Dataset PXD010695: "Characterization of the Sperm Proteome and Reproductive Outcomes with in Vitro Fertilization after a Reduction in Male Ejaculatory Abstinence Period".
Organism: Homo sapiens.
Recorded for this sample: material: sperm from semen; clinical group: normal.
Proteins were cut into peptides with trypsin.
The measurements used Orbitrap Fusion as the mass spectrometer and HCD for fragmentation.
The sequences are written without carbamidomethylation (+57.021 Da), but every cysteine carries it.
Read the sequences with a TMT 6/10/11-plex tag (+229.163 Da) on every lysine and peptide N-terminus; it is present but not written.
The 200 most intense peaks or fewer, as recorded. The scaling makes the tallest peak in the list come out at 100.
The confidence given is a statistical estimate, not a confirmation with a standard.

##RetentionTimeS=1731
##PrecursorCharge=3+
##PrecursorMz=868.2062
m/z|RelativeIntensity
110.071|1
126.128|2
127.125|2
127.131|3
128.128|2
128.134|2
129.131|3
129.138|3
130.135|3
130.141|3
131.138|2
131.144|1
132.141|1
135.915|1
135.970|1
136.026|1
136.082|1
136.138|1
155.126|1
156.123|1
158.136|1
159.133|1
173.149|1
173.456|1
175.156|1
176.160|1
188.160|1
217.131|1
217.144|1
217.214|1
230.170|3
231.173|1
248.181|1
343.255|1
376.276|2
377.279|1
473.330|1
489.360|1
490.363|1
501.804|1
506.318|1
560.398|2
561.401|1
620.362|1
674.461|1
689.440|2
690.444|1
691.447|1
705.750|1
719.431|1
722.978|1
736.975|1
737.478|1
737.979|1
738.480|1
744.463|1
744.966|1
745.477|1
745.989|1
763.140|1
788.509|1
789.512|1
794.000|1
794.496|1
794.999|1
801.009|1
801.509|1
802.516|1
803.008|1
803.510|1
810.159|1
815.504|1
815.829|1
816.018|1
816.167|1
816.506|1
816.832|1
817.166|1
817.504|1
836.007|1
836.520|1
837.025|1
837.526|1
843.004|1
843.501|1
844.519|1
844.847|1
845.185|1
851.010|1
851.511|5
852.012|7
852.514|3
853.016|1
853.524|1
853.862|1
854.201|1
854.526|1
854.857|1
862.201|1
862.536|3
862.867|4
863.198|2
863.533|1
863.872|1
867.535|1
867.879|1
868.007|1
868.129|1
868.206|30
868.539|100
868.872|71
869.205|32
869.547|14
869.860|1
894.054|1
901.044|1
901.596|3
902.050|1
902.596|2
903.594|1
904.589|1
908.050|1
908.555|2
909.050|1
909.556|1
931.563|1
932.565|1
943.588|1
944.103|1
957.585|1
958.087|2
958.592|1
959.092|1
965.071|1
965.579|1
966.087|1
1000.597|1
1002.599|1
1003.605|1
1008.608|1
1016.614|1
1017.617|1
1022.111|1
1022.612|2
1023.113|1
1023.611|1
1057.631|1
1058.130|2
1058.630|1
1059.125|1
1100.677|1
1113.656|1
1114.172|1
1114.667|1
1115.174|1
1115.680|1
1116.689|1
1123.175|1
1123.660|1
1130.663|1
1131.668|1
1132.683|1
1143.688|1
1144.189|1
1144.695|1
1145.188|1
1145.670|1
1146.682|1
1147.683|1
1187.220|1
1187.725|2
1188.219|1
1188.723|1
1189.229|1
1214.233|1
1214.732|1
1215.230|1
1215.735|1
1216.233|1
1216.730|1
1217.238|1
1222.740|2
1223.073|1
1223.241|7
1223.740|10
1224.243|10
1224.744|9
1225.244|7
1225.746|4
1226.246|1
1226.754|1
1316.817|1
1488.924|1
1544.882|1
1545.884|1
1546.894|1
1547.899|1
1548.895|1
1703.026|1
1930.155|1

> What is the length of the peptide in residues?
Peptide length = 15 residues.

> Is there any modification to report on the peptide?
Negative.

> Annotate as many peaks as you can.
126.128 reporter ion, 127.125 reporter ion, 127.131 reporter ion, 128.128 reporter ion, 128.134 reporter ion, 129.131 reporter ion, 129.138 reporter ion, 130.135 reporter ion, 130.141 reporter ion, 131.138 reporter ion, 131.144 reporter ion, 132.141 reporter ion isotope, 230.170 cleaved tag, 231.173 cleaved tag isotope, 376.276 y1, 377.279 y1 isotope, 489.360 y2, 490.363 y2 isotope, 501.804 b5++, 560.398 y3, 561.401 y3 isotope, 674.461 b2, 689.440 y4, 690.444 y4 isotope, 691.447 y4 2nd isotope, 736.975 b7++, 737.478 b7++ isotope, 737.979 b7++ 2nd isotope, 738.480 b7++ 3rd isotope, 744.463 y9++, 744.966 y9++ isotope, 788.509 y5, 789.512 y5 isotope, 794.000 b8++, 794.496 b8++ isotope, 794.999 b8++ 2nd isotope, 801.009 y10++, 801.509 y10++ isotope, 802.516 b3, 836.520 y11++, 837.025 y11++ isotope, 837.526 y11++ 2nd isotope, 843.004 b9-NH3++, 843.501 b9-NH3++ isotope, 851.511 b9++, 852.012 b9++ isotope, 852.514 b9++ 2nd isotope, 853.016 b9++ 3rd isotope, 862.201 prec-H2O+++, 862.536 prec-NH3+++, 862.867 prec-NH3+++ isotope, 863.198 prec-NH3+++ 2nd isotope, 863.533 prec-NH3+++ 3rd isotope, 868.206 prec+++, 901.044 y12++, 901.596 y6, 902.596 y6 isotope, 903.594 y6 2nd isotope, 904.589 y6 3rd isotope, 908.050 b10++, 908.555 b10++ isotope, 909.050 b10++ 2nd isotope, 909.556 b10++ 3rd isotope, 931.563 b4, 932.565 b4 isotope, 957.585 b11++, 958.087 b11++ isotope, 958.592 b11++ 2nd isotope, 959.092 b11++ 3rd isotope, 965.071 y13++, 965.579 y13++ isotope, 966.087 y13++ 2nd isotope, 1002.599 b5, 1003.605 b5 isotope, 1016.614 y7, 1017.617 y7 isotope, 1022.111 b12++, 1022.612 b12++ isotope, 1023.113 b12++ 2nd isotope, 1023.611 b12++ 3rd isotope, 1057.631 b13++, 1058.130 b13++ isotope, 1058.630 b13++ 2nd isotope, 1059.125 b13++ 3rd isotope, 1114.172 b14++, 1114.667 b14++ isotope, 1115.174 b14++ 2nd isotope, 1115.680 b14++ 3rd isotope, 1130.663 y8, 1131.668 y8 isotope

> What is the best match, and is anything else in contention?
- SKQEALKNDLVEALK [0.99]

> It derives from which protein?
F-actin-capping protein subunit beta (CAPZB, P47756), residues 253 to 267.